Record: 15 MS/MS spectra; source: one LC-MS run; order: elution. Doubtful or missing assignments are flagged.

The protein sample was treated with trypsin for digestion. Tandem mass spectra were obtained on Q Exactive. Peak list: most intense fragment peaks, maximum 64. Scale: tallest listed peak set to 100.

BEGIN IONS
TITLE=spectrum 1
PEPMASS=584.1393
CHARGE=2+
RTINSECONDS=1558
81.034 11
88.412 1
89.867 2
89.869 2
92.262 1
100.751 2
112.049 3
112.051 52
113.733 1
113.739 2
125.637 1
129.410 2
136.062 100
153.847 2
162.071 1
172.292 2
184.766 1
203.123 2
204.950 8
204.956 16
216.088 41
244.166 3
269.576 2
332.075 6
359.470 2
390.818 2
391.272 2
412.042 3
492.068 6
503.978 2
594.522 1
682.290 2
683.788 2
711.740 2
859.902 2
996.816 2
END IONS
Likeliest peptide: no reliable match
Observed mass: 1166.264 Da

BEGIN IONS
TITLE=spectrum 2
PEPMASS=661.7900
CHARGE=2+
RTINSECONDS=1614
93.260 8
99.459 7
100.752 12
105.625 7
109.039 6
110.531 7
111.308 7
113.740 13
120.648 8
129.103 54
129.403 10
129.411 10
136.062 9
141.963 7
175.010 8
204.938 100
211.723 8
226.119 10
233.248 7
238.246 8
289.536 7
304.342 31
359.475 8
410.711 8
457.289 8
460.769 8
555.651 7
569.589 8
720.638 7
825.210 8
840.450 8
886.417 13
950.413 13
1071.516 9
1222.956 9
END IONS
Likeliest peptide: KDEDLTDDDTR, 60%
Observed mass: 1321.565 Da
Identified fragments: 226.119 b2-H2O, 950.413 y8

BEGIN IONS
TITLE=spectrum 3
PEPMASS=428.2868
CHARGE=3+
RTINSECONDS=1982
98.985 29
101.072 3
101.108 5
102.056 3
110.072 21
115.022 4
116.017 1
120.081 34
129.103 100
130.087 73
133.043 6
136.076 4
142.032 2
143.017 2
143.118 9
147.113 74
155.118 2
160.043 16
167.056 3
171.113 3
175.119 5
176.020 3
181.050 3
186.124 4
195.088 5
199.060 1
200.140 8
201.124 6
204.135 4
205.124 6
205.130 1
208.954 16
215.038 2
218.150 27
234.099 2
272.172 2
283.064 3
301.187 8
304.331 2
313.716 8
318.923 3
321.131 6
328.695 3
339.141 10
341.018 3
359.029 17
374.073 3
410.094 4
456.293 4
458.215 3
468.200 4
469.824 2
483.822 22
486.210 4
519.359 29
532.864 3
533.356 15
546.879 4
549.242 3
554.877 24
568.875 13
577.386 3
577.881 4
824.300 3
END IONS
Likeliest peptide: unknown
Observed mass: 1281.839 Da

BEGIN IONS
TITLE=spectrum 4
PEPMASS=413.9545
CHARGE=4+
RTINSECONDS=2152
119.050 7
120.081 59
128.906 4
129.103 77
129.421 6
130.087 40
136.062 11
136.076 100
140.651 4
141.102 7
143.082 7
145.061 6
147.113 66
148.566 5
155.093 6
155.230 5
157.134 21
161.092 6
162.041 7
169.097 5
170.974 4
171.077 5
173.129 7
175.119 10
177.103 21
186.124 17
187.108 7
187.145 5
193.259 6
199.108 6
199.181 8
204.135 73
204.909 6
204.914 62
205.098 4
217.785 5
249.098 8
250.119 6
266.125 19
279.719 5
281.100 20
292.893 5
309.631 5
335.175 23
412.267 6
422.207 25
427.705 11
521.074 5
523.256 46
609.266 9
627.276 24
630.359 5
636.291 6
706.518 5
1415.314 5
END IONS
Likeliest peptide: HQHSHINYITSMGK, 99%
Theoretical neutral mass: 1651.7889 Da
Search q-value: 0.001
Observed mass: 1651.789 Da
Identified fragments: 129.103 y1-H2O, 130.087 y1-NH3, 136.076 immonium Y, 147.113 y1, 186.124 y2-H2O, 187.108 y2-NH3, 204.135 y2, 249.098 b2-NH3, 266.125 b2, 335.175 y3, 422.207 y4, 427.705 b7(2+), 523.256 y5, 609.266 b5-H2O, 627.276 b5

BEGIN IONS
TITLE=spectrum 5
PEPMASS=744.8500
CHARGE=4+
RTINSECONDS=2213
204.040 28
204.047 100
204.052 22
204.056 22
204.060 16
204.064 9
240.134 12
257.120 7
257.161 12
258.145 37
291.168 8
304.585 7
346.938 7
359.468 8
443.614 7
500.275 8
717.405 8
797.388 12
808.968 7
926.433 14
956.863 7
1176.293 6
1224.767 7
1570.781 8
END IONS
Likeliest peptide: no reliable match
Observed mass: 2975.371 Da

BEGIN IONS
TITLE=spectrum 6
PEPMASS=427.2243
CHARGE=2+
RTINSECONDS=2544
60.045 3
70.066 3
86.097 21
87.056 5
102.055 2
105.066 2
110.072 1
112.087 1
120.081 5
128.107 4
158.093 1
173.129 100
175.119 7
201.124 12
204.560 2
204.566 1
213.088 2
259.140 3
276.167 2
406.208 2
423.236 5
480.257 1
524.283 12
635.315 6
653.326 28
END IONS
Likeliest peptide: SIETFTR, 95%
Theoretical neutral mass: 852.4341 Da
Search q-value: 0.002
Observed mass: 852.434 Da
Identified fragments: 60.045 a1, 86.097 immonium L/I, 102.055 immonium E, 112.087 immonium R-NH3, 120.081 immonium F, 158.093 y1-NH3, 173.129 a2, 175.119 y1, 201.124 b2, 259.140 y2-NH3, 276.167 y2, 406.208 y3-NH3, 423.236 y3, 524.283 y4, 635.315 y5-H2O, 653.326 y5

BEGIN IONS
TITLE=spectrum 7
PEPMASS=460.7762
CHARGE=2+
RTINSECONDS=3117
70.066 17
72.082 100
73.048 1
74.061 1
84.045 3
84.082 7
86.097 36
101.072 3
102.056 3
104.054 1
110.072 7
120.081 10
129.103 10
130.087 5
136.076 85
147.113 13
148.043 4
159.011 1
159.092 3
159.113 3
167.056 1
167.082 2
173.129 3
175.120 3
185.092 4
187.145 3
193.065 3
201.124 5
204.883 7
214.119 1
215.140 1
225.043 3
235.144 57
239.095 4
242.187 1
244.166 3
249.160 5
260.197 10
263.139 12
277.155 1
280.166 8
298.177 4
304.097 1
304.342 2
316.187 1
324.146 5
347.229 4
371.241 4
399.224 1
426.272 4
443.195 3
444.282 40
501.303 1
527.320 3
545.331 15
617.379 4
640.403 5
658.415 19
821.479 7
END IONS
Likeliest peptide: VYITPSLK, 99%
Theoretical neutral mass: 919.5379 Da
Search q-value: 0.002
Observed mass: 919.538 Da
Identified fragments: 70.066 immonium P, 72.082 immonium V, 74.061 immonium T, 84.082 immonium K-NH3, 86.097 immonium L/I, 129.103 y1-H2O, 130.087 y1-NH3, 136.076 immonium Y, 147.113 y1, 167.082 int. PS-H2O, 173.129 int. SL-CO, 185.092 int. PS, 187.145 int. IT-CO, 201.124 int. SL, 215.140 int. IT, 235.144 a2, 242.187 y2-H2O, 249.160 int. YI-CO, 260.197 y2, 263.139 b2, 277.155 int. YI, 280.166 int. PSL-H2O, 298.177 int. PSL, 347.229 y3, 399.224 int. ITPS, 426.272 y4-H2O, 444.282 y4, 527.320 y5-H2O, 545.331 y5, 640.403 y6-H2O, 658.415 y6, 821.479 y7

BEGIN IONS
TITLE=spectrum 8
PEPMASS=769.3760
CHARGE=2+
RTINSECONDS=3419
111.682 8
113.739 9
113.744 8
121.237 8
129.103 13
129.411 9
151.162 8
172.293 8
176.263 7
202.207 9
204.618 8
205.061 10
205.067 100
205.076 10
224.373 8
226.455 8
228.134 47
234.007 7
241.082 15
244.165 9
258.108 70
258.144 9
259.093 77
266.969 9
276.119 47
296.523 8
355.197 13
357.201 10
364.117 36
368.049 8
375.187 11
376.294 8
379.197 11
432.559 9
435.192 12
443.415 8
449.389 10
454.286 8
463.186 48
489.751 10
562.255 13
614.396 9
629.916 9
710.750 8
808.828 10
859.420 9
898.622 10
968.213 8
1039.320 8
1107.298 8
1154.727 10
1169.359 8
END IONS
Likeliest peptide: not identified
Observed mass: 1536.737 Da

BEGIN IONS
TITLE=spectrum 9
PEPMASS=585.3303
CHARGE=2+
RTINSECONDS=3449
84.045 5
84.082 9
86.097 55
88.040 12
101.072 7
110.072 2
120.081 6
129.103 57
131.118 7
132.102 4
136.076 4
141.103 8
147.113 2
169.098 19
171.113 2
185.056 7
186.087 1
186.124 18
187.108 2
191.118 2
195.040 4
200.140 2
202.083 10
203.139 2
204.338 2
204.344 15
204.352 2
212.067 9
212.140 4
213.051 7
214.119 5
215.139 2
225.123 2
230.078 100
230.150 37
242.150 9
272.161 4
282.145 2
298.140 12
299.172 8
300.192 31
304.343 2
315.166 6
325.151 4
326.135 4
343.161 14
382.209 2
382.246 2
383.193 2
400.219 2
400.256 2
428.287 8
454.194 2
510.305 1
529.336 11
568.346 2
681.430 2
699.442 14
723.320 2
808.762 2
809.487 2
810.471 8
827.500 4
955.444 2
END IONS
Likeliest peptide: VQDQTAVPAIK, 75%
Observed mass: 1168.646 Da
Identified fragments: 84.045 immonium Q-NH3, 84.082 immonium K-NH3, 86.097 immonium L/I, 88.040 immonium D, 101.072 immonium Q, 129.103 y1-H2O, 147.113 y1, 200.140 a2, 272.161 int. TAV, 315.166 a3, 325.151 b3-H2O, 326.135 b3-NH3, 343.161 b3, 400.219 int. QTAV, 428.287 y4, 454.194 b4-NH3, 681.430 y7-H2O, 699.442 y7, 809.487 y8-H2O, 810.471 y8-NH3, 827.500 y8

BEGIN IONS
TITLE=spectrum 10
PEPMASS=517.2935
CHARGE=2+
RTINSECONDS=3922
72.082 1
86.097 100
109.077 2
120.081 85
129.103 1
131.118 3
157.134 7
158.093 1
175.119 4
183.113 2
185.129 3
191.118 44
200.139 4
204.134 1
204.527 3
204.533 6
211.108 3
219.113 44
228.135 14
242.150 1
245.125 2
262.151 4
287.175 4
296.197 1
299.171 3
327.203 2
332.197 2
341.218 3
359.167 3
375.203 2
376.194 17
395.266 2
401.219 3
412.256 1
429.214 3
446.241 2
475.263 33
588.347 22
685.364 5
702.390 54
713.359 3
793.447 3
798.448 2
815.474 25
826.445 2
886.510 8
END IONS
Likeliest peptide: FALNASGVVR, 90%
Theoretical neutral mass: 1032.5716 Da
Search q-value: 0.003
Observed mass: 1032.572 Da
Identified fragments: 72.082 immonium V, 86.097 immonium L/I, 120.081 immonium F, 157.134 int. AL-CO, 158.093 y1-NH3, 175.119 y1, 185.129 int. AL, 191.118 a2, 200.139 int. LN-CO, 219.113 b2, 228.135 int. LN, 299.171 int. ALN, 332.197 b3, 429.214 b4-NH3, 446.241 b4, 588.347 y6, 685.364 y7-NH3, 702.390 y7, 798.448 y8-NH3, 815.474 y8, 886.510 y9

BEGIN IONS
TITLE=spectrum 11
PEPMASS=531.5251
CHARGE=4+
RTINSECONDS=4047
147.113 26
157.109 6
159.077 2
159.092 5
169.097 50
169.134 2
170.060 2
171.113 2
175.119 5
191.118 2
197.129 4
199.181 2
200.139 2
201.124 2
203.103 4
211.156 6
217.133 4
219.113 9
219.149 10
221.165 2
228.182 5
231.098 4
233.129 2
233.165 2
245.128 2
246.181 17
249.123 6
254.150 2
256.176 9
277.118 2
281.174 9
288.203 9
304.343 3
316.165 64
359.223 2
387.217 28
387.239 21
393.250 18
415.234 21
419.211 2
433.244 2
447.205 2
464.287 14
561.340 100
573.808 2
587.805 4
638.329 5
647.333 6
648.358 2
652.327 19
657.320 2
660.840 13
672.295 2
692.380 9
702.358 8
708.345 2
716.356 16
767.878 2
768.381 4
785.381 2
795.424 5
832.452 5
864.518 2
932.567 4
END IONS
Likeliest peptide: no peptide assigned
Observed mass: 2122.071 Da

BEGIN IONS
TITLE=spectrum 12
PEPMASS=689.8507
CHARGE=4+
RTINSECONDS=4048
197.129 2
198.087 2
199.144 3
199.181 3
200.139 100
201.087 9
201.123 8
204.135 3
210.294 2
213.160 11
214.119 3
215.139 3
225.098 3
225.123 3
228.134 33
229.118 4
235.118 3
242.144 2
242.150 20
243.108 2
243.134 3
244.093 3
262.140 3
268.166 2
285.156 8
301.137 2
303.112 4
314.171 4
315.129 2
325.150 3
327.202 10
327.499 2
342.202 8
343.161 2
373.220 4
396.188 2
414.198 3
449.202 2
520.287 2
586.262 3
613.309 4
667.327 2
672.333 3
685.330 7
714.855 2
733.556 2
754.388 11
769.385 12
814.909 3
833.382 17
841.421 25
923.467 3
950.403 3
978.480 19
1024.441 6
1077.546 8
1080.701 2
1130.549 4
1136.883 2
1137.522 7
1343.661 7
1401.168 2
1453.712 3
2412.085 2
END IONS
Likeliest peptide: NIVVDYAHPDKQEAVVHSSFFPTR, 90%
Theoretical neutral mass: 2755.3718 Da
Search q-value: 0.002
Observed mass: 2755.374 Da
Identified fragments: 199.144 int. VV, 200.139 a2, 201.087 int. EA, 213.160 int. IV, 225.098 int. HS, 228.134 b2, 235.118 int. HP, 314.171 int. VVD, 327.202 b3, 373.220 y3, 449.202 int. VDYA, 520.287 y4, 754.388 y6, 841.421 y7, 978.480 y8, 1077.546 y9

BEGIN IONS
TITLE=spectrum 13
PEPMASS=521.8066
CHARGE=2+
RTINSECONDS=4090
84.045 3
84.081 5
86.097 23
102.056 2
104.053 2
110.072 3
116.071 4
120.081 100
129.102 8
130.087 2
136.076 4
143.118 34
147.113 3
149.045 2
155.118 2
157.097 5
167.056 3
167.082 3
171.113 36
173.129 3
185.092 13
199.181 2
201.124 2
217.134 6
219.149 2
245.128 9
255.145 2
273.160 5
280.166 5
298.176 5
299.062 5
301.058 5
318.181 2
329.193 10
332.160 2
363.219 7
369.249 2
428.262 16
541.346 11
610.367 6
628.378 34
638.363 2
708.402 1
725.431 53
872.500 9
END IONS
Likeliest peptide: not identified
Observed mass: 1041.599 Da

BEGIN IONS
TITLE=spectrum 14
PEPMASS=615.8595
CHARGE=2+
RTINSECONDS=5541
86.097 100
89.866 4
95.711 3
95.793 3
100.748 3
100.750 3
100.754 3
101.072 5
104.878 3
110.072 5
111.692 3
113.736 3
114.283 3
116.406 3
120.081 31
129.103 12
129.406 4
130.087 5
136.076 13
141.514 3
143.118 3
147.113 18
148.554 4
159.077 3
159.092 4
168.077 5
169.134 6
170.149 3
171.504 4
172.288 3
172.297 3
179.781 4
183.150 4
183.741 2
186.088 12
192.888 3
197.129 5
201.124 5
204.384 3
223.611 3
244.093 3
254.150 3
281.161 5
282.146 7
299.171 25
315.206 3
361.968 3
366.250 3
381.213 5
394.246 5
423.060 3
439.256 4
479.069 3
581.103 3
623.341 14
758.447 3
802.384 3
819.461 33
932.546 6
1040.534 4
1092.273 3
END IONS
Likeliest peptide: unidentified
Observed mass: 1229.704 Da

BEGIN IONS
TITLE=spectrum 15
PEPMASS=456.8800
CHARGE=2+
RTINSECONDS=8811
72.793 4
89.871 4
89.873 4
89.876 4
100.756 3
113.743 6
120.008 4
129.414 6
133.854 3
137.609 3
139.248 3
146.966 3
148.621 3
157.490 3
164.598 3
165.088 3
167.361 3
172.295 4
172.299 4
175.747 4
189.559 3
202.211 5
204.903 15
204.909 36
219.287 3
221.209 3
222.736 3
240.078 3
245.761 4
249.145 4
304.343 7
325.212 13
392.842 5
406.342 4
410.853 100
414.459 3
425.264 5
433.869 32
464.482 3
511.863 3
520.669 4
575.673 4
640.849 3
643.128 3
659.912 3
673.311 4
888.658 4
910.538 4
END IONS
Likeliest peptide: no confident match
Observed mass: 911.745 Da